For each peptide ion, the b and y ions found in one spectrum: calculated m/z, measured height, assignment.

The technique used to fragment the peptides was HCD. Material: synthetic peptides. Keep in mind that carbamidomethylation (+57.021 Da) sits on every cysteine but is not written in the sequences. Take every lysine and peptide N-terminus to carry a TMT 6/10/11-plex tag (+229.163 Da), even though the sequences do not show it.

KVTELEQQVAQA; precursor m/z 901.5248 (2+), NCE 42
218.1135 6 y2
289.1506 2 y3
579.8604 100 b6(2+)
587.4281 44 b1
643.8896 67 b7(2+)
686.4965 16 b2
707.9189 21 b8(2+)
787.5442 10 b3
916.5868 34 b4
1029.6709 16 b5
1158.7135 24 b6
1286.7720 9 b7
1414.8306 3 b8

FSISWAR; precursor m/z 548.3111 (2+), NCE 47
175.1190 100 y1
246.1561 11 y2
377.2386 32 b1
432.2354 5 y3
464.2707 59 b2
519.2674 8 y4
577.3547 34 b3
632.3515 5 y5
664.3867 42 b4
719.3835 10 y6
850.4661 2 b5

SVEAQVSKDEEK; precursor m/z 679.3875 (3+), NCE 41
317.2022 80 b1
376.2757 67 y1
416.2707 42 b2
505.3183 8 y2
545.3132 100 b3
553.8265 12 y5(2+)
597.3425 20 y6(2+)
616.3503 62 b4
634.3609 15 y3
646.8768 13 y7(2+)
701.9008 6 b9(2+)
710.9060 9 y8(2+)
744.4089 85 b5
746.4246 20 y9(2+)
749.3879 8 y4
810.9459 17 y10(2+)
830.9434 7 b11(2+)
843.4774 28 b6
860.4801 12 y11(2+)
930.5094 12 b7
1106.6458 10 y5
1193.6777 31 y6
1292.7462 12 y7

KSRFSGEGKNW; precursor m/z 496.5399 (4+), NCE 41
205.0972 38 y1
277.5253 21 b3(3+)
294.2177 11 b1(2+)
319.1401 12 y2
337.7337 8 b2(2+)
415.7843 21 b3(2+)
417.5801 23 b7(3+)
436.5872 14 b8(3+)
555.6732 40 b9(3+)
561.3452 25 b6(2+)
587.4281 10 b1
593.6875 96 b10(3+)
625.8665 49 b7(2+)
654.3773 100 b8(2+)
676.3979 19 y3
733.4194 58 y4
919.4835 11 y6
1006.5155 12 y7
1307.7472 22 b8